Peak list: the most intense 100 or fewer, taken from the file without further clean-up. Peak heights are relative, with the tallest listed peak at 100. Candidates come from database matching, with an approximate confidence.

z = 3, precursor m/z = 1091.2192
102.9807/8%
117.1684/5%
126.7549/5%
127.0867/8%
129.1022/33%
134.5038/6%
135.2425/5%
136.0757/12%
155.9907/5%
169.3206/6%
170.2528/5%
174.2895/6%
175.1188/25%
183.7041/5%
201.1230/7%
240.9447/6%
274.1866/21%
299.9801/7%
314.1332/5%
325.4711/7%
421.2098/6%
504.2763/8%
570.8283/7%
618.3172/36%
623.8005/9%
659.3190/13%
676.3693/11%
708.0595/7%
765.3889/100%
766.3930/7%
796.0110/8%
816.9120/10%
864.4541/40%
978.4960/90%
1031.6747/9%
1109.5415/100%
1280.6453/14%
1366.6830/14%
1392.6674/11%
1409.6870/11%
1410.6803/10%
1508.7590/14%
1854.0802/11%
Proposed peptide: GVYEKVGEATETALTTLVEK(+43.01)MNVFNTEVR (prob. 0.40) or none of these (prob. 0.60)
Interpreted peaks: 129.1022 is a2, 136.0757 is imm. Y, 175.1188 is y1, 274.1866 is y2, 421.2098 is int YEK, 504.2763 is y4, 618.3172 is y5, 623.8005 is b12-H2O++, 659.3190 is b13-H2O++, 676.3693 is b6, 765.3889 is y6, 766.3930 is y6 M+1, 816.9120 is b16-H2O++, 864.4541 is y7, 978.4960 is y8, 1109.5415 is y9, 1280.6453 is y10, 1392.6674 is y11-NH3, 1409.6870 is y11, 1410.6803 is y11 M+1, 1508.7590 is y12

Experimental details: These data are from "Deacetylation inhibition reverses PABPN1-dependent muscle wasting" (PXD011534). The sample was sourced from Mus musculus. Muscle protein reduced (DTT), alkylated (IAA), trypsin-digested; acetyl-lysine peptides enriched with PTMScan immunoaffinity beads, C18 cleanup; one-hour gradient on Q Exactive HF, technical duplicates. Experimental condition: genotype: PABPN1 knockdown (shRNA); extract: acetyl-lysine peptide enrichment. Cleaved with trypsin.